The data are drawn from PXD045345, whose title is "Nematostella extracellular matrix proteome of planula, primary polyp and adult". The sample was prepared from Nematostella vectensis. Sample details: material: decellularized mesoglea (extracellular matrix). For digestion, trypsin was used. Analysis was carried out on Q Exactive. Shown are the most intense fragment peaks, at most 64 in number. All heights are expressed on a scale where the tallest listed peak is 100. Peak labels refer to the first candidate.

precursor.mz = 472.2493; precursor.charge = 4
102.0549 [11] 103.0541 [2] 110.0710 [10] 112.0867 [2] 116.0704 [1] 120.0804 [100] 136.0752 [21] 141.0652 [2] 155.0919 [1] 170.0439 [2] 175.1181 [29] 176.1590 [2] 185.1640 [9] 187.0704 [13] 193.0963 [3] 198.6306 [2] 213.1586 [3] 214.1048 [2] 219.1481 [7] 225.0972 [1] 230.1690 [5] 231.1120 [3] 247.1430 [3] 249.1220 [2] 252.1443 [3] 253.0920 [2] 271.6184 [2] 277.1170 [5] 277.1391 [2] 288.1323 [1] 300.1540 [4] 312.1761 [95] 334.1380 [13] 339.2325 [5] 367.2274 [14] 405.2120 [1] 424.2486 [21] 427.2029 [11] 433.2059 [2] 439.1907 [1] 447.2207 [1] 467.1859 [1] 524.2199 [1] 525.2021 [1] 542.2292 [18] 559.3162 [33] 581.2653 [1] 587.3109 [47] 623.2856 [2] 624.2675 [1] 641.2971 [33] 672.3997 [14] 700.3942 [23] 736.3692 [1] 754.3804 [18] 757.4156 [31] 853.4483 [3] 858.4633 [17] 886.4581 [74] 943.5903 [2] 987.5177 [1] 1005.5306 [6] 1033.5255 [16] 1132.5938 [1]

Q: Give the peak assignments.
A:
102.0549: immonium E
110.0710: immonium H
112.0867: immonium R-NH3
120.0804: immonium F
136.0752: immonium Y
175.1181: y1
185.1640: int VI-CO
187.0704: int GE
213.1586: int VI
214.1048: y3++
219.1481: int FV-CO
225.0972: int DH-CO
230.1690: tag ion
247.1430: int FV
249.1220: int EF-CO
253.0920: int DH
271.6184: y4++
277.1170: int EF
300.1540: int IGE
312.1761: y2
334.1380: int GEF
339.2325: a1
367.2274: b1
424.2486: b2
427.2029: y3
433.2059: int GEFV
447.2207: int IGEF
467.1859: int VDDH
524.2199: y4-H2O
525.2021: y4-NH3
542.2292: y4
559.3162: a3
587.3109: b3
623.2856: y5-H2O
624.2675: y5-NH3
641.2971: y5
672.3997: a4
700.3942: b4
736.3692: y6-H2O
754.3804: y6
757.4156: b5
853.4483: y7
858.4633: a6
886.4581: b6
1005.5306: a7
1033.5255: b7
1132.5938: b8

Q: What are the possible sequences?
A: (tmt)-HGYIGEFVIVDDHR
Reliability: near certain
Not ruled out: n/a

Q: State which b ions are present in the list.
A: b1, b2, b3, b4, b5, b6, b7 and b8.

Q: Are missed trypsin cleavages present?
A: No site was missed.

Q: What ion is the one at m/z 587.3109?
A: It is b3 at m/z 587.3109: the first 3 residues (HGY), charge 1+.